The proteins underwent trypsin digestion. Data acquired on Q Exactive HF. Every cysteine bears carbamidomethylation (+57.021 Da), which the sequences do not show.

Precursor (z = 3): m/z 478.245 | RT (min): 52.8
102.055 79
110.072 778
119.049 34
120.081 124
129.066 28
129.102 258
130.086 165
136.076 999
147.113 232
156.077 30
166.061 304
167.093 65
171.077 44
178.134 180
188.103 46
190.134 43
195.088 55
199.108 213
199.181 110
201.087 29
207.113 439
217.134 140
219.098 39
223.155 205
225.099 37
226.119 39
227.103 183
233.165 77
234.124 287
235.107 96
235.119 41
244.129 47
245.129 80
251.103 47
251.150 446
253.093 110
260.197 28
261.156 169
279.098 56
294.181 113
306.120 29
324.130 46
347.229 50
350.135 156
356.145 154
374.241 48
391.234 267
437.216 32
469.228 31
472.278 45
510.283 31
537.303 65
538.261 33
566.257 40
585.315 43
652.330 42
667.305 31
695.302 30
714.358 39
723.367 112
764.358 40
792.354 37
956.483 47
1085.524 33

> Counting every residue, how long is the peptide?
Peptide length = 12 residues.

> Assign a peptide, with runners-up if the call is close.
LHPEELEGHPFK, probability 99%

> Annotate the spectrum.
102.055: E immonium, 110.072: H immonium, 120.081: F immonium, 129.102: y1-H2O, 130.086: y1-NH3, 147.113: y1, 223.155: a2, 251.150: b2, 294.181: y2, 306.120: internal EGH-H2O, 324.130: internal EGH, 356.145: internal PEE, 391.234: y3, 437.216: internal LEGH, 469.228: internal PEEL, 510.283: y4-H2O, 585.315: y5, 714.358: y6, 956.483: y8, 1085.524: y9

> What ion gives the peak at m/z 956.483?
The peak at m/z 956.483 belongs to y8, i.e. the last 8 residues (ELEGHPFK), charge 1+.

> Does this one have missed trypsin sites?
Missed cleavages: none.

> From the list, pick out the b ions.
b2.